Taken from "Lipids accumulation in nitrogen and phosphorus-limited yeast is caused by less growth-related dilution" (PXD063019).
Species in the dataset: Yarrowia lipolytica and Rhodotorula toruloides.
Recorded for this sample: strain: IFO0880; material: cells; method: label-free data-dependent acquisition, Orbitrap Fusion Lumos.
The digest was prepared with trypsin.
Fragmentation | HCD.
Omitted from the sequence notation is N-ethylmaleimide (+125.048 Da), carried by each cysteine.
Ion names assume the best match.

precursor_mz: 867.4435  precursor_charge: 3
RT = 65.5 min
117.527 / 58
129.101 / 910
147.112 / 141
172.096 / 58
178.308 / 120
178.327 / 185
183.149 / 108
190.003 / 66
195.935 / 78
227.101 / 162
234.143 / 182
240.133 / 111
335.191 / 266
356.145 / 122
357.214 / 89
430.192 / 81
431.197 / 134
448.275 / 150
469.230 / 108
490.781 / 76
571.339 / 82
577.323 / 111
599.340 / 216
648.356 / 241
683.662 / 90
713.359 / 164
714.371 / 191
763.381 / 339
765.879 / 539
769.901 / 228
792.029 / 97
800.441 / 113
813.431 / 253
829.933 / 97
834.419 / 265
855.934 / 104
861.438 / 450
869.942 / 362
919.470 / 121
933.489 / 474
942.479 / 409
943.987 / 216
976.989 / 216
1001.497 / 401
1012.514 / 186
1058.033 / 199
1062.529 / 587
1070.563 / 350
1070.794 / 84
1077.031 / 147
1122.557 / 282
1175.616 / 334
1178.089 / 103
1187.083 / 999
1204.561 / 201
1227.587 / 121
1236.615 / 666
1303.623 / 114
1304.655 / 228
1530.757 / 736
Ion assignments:
- y1 +K, 147.11
- y2 +S, 234.14
- y3 +T, 335.19
- y4 +L, 448.28
- y5 +E, 577.32
- y6 +A, 648.36
- y7 +D, 763.38
- y9 +AV, 933.49
- y10 +E, 1062.53
- y11 +L, 1175.62
- y12 +E, 1304.66
- y14 +PE, 1530.76
- y14++, 765.88
- y15++ +K, 829.93
- y17++ +VE, 943.99
- y18++ +D, 1001.50
- y19++ +L, 1058.03
- y20++ +E, 1122.56
- y21++ +E, 1187.08
- y22++ +V, 1236.62
- b3 +KVE, 357.21
- b5 +EL, 599.34
- b6 +D, 714.37
- b7 +V, 813.43
- b8 +E, 942.48
- b9 +K, 1070.56
- b12++ +PEE, 713.36
- b13++ +L, 769.90
- b14++ +E, 834.42
- b15++ +A, 869.94
- b16++ +V, 919.47
- b17++ +D, 976.99
- b18++ +A, 1012.51
- b19++ +E, 1077.03
- y1-H2O, 129.10
- y21-H2O++, 1178.09
- b4-NH3, 469.23
- p-H2O+++, 861.44
- internal PE, 227.10
- internal PEE, 356.15
Leading candidate: KVEELDVEKPEELEAVDAELTSK
Certainty: almost certain
PTMs: none
Monoisotopic mass: 2599.3116 Da
Mass error: -1.1 ppm
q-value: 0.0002
From protein: BY PROTMAP: gi|472584903|gb|EMS22478.1| tRNA binding protein [Rhodosporidium toruloides NP11] gi|647400962|emb|CDR46849.1| RHTO0S13e02520g1_1 [Rhodosporidium toruloides] (FGENESH: predicted gene_16.162, A0A0K3CS06)
Location: 85-107
Protein's organism: Rhodotorula toruloides
Measured neutral mass: 2599.309 Da
Stretches of unproven order: P10-E11